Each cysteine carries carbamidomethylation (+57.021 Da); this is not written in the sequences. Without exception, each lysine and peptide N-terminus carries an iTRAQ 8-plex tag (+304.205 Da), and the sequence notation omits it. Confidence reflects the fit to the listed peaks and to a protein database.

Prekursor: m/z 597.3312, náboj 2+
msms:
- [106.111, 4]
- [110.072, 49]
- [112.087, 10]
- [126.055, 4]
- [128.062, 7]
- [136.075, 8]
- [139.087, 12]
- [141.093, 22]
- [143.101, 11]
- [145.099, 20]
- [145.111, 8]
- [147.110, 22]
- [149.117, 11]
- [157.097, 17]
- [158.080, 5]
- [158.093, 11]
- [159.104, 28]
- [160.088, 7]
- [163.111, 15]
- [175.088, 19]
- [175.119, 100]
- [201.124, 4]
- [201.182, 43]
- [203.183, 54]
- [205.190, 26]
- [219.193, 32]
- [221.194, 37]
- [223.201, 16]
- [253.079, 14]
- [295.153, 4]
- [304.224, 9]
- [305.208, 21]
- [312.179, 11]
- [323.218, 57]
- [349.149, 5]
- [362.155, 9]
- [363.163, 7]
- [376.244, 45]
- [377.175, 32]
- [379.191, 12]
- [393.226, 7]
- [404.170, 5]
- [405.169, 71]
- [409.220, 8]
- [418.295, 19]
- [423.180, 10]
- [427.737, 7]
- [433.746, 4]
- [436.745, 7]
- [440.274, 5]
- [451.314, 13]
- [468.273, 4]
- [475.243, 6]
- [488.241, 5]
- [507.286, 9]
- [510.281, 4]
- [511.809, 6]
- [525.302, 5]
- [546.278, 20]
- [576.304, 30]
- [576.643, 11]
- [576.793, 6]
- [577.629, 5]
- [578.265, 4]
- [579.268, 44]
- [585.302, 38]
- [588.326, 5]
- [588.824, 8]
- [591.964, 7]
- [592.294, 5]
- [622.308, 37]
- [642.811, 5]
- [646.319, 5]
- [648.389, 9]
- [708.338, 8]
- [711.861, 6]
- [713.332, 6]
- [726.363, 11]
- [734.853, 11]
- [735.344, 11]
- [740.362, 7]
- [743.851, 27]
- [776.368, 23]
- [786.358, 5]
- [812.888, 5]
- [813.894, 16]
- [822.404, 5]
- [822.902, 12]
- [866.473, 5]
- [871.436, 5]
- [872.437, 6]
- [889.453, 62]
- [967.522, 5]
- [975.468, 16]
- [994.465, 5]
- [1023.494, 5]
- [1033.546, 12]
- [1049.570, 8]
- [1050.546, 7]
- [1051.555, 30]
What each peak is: 175.119 [y1], 409.220 [y3], 546.278 [y4], 776.368 [y6], 418.295 [b1], 648.389 [b3], 393.226 [b4 2+], 436.745 [b5 2+], 510.281 [b6 2+], 158.093 [y1-NH3], 427.737 [b5-H2O 2+], 588.326 [precursor-H2O 2+], 588.824 [precursor-NH3 2+], 110.072 [imm(H)], 112.087 [imm(R-NH3)]
Interpretation: LTEHSFR, more likely than not
Neutral mass: 1192.648 Da

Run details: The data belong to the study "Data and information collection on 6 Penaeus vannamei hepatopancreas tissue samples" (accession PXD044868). This sample is of Penaeus vannamei origin. Sample conditions: material: hepatopancreas; treatment: white spot syndrome virus infection; time: 12 h post infection. enzyme=trypsin. Acquisition instrument: Q Exactive HF.